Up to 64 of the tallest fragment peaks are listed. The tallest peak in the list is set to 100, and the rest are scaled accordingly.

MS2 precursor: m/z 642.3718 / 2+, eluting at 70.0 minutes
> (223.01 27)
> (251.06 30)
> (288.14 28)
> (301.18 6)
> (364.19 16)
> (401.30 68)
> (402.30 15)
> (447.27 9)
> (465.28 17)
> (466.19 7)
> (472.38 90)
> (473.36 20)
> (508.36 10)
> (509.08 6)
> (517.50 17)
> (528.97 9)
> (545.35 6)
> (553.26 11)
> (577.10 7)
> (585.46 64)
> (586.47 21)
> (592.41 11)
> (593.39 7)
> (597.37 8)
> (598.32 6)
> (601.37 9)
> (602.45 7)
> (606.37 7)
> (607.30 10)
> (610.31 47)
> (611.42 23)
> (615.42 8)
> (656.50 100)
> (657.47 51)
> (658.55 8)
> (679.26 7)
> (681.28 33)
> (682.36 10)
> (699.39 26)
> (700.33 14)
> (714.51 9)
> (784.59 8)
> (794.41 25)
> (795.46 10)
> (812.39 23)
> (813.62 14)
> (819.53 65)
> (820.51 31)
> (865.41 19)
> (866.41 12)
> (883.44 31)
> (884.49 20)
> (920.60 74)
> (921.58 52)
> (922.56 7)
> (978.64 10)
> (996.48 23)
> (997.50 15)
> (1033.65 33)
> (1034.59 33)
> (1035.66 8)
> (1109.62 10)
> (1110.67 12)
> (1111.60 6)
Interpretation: SYITYAIALLR
Assignment confidence: 99%
Intensity explained: 80%
Cleavages seen: 9 of 10
Order taken from the database: S1-Y2
Peak identities: {"288.14": "y2", "401.30": "y3", "472.38": "y4", "585.46": "y5", "656.50": "y6", "819.53": "y7", "920.60": "y8", "1033.65": "y9", "517.50": "y9++", "251.06": "b2", "364.19": "b3", "465.28": "b4", "699.39": "b6", "812.39": "b7", "883.44": "b8", "996.48": "b9", "1109.62": "b10", "447.27": "b4-H2O", "610.31": "b5-H2O", "794.41": "b7-H2O", "865.41": "b8-H2O", "978.64": "b9-H2O", "223.01": "a2", "402.30": "y3 iso1", "466.19": "b4 iso1", "473.36": "y4 iso1", "586.47": "y5 iso1", "611.42": "b5-H2O iso1", "657.47": "y6 iso1", "700.33": "b6 iso1", "795.46": "b7-H2O iso1", "820.51": "y7 iso1", "866.41": "b8-H2O iso1", "884.49": "b8 iso1", "921.58": "y8 iso1", "997.50": "b9 iso1"}

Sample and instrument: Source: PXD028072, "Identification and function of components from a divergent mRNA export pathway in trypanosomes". This one is from Trypanosoma cruzi Dm28c. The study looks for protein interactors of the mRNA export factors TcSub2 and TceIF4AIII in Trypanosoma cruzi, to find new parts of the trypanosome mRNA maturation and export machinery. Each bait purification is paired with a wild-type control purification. The sample: strain: Dm28c; genotype: wild type. The digestion used trypsin. For these measurements the instrument was LTQ Orbitrap XL ETD. Low-resolution MS/MS; allow 0.5 m/z on fragment masses.